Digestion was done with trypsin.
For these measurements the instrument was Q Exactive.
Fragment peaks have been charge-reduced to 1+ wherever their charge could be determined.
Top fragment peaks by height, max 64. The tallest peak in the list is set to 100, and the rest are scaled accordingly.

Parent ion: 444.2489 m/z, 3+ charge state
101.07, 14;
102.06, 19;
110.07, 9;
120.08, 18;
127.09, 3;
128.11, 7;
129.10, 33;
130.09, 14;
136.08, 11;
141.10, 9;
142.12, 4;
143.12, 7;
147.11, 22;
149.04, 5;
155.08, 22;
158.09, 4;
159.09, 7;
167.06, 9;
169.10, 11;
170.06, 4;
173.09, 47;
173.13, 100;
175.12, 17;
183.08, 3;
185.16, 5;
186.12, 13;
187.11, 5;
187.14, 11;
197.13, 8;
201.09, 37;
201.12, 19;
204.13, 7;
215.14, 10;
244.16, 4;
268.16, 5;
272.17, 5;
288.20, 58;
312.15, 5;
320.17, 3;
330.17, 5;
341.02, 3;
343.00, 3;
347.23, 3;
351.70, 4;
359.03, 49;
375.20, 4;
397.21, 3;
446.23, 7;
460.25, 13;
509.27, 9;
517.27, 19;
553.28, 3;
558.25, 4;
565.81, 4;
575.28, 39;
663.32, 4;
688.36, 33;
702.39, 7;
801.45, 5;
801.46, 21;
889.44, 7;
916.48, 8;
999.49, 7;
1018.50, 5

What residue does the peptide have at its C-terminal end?
Residue: lysine (K).

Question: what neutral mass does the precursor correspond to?
The m/z less the proton mass (1.00728), all multiplied by 3, is 1329.725 Da.

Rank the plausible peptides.
TVLTDVK[Carbamidomethyl]AAGNGK, very likely

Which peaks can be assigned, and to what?
y1 (147.11); y2 (204.13); y4 (375.20); y5 (446.23); y6 (517.27); y7 (702.39); y7++ (351.70); y8 (801.46); y9 (916.48); y10++ (509.27); y11++ (565.81); b2 (201.12); y1-H2O (129.10); y1-NH3 (130.09); y2-H2O (186.12); y2-NH3 (187.11); a2 (173.13); internal-LTD-H2O (312.15); internal-LTD (330.17)

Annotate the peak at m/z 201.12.
That's b2 at m/z 201.12, in other words the first 2 residues (TV), charge 1+.

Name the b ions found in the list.
b2.